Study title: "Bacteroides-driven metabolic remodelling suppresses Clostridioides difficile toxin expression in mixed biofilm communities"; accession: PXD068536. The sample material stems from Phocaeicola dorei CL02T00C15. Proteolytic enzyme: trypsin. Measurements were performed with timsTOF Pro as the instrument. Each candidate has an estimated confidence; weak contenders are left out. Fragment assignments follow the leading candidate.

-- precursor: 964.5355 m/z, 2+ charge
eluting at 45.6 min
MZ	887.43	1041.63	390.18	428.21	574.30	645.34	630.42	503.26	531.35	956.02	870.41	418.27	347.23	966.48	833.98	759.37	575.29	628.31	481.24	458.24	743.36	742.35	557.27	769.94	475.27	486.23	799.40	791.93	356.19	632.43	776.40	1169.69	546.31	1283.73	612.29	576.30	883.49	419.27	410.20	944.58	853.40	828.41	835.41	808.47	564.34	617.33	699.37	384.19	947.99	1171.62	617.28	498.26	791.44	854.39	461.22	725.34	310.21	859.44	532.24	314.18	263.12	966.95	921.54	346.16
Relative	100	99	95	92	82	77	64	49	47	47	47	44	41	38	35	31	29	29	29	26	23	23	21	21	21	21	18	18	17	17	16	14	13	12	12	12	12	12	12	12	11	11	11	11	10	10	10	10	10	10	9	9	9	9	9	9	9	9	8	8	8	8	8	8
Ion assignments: y3 = 347.23 | internal-NQL = 356.19 | b3 = 390.18 | y4 = 418.27 | a4 = 475.27 | b4-NH3 = 486.23 | b4 = 503.26 | y5 = 531.35 | a5 = 546.31 | b5-NH3 = 557.27 | b5 = 574.30 | b6-NH3 = 628.31 | y6 = 630.42 | b6 = 645.34 | b7-NH3 = 742.35 | b7 = 759.37 | y15++ = 769.94 | y16++ = 833.98 | a8 = 859.44 | b8-NH3 = 870.41 | b8 = 887.43 | y9 = 944.58 | p-NH3++ = 956.02 | b9-H2O = 966.48 | y10 = 1041.63 | y11 = 1169.69 | y12 = 1283.73
Possible peptides: {"FNQLAANQPNTVVLAISK": "99%"}
Error: +1.9 ppm
Share of listed intensity explained: 67%
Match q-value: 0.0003
Organism: Phocaeicola dorei
Residues whose order the peaks leave open: F1-N2, N10-V12, I16-K18